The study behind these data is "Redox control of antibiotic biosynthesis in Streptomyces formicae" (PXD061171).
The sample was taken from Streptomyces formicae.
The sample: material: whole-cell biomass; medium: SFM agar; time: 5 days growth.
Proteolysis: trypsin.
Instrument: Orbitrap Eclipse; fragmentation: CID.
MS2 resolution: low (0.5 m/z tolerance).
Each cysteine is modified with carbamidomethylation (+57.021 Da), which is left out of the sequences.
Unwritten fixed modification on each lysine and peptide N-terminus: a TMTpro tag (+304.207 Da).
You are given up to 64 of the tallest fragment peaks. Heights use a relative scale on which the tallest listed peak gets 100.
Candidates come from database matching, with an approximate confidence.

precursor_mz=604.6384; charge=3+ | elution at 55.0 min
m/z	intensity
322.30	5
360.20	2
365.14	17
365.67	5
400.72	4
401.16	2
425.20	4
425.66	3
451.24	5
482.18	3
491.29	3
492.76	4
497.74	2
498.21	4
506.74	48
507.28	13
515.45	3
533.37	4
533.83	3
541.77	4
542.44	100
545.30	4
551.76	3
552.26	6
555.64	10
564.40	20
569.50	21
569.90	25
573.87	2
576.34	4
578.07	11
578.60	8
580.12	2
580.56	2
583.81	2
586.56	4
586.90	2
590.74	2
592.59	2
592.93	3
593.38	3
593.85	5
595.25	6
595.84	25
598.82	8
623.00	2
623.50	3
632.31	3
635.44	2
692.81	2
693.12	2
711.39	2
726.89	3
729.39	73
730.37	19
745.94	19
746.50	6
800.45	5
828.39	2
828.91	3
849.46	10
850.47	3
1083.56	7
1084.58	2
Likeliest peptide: FNGPEYAPSNAGQR 0.99
Elemental formula: C73[13C]7H119N21[15N]2O25 | Calculated monoisotopic mass: 1810.8923 Da | Precursor error: +0.6 ppm | Intensity explained: 53% | Cleavages seen: 7 of 13 | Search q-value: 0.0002 | From protein: Octanoyltransferase (lipB, A0A291Q6M3) | Location: 163-176 | Precursor neutral mass: 1810.893 Da | Residues the ladder does not order: F1-G3, P4-E5, N10-A11, G12-R14
Ions assigned:
y3: 360.20
y7 2+: 365.14
y8 2+: 400.72
b6 2+: 506.74
b7 2+: 542.44
y5: 545.30
p-H2O 3+: 598.82
b3: 623.50
y6: 632.31
y7: 729.39
y7 iso1: 730.37
y8: 800.45
b5: 849.46
b5 iso1: 850.47
b7: 1083.56
b7 iso1: 1084.58